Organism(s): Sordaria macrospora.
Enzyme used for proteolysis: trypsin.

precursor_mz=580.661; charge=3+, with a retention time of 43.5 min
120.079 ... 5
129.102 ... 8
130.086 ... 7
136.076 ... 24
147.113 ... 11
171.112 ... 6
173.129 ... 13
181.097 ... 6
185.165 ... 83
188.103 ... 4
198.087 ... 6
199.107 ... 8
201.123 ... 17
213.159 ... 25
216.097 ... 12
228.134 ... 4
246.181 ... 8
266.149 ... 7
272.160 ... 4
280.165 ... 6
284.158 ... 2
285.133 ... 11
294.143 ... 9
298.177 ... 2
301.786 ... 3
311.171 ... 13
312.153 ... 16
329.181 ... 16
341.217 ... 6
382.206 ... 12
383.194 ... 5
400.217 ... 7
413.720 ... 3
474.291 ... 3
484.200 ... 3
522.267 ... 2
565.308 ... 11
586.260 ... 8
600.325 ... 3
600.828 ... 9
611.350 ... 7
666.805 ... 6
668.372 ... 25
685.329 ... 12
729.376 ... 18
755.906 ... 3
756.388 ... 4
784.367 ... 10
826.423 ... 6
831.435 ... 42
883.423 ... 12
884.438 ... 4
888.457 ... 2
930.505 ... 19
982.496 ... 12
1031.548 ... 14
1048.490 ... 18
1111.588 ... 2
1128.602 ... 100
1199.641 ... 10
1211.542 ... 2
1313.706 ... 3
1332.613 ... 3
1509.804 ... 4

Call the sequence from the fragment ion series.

The precursor, m/z 580.661 with charge state 3+, has neutral mass 1738.961 Da.

The y series is read from the C-terminus and starts from water plus a proton (19.018):
y1 147.113: +128.095 = K
y2 246.181: +99.068 = V
y4 474.291: +228.110 = a gap that could be D + L/I, or E + V, or M + P
y5 611.350: +137.059 = H
y6 668.372: +57.022 = G
y7 831.435: +163.063 = Y
y8 930.505: +99.070 = V
y9 1031.548: +101.043 = T
y10 1128.602: +97.054 = P
y11 1199.641: +71.039 = A
What is left from the last y ion to MH+: 540.33 = a gap of unknown composition

b series (read from the N-terminus; start 1.007, a proton):
b2 213.159: +212.152 = a gap that could be L/I + V
b3 341.217: +128.058 = Q

Joining the ladders at b 341.217 and y 1199.641: 200.12 = a gap that could be L/I + S, or T + V

Putting the steps together: [212.152 Da]Q[200.12 Da]APTVYGH[228.110 Da]VK. This is not a full sequence.

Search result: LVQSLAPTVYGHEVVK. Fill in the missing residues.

The gap of 212.152 is LV, calculated 212.152.
The gap of 200.12 is SL, calculated 200.116.
The gap of 228.110 is EV, calculated 228.111.
The whole peptide comes to 1738.962 Da, against 1738.961 measured.

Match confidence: almost certain, 99%
Fragment assignments:
147.113: y1
246.181: y2
173.129: y3(2+)
474.291: y4
611.350: y5
668.372: y6
831.435: y7
930.505: y8
1031.548: y9
1128.602: y10
1199.641: y11
600.325: y11(2+)
213.159: b2
341.217: b3
129.102: y1-H2O
130.086: y1-NH3
1509.804: y14-H2O
185.165: a2
171.112: int PT-CO
181.097: int PT-H2O
188.103: int QS-CO
198.087: int QS-H2O
199.107: int PT
201.123: int SL
216.097: int QS
228.134: int VQ
272.160: int SLA
280.165: int PTV-H2O
298.177: int PTV
311.171: int QSL-H2O
329.181: int QSL
400.217: int QSLA
136.076: immonium Y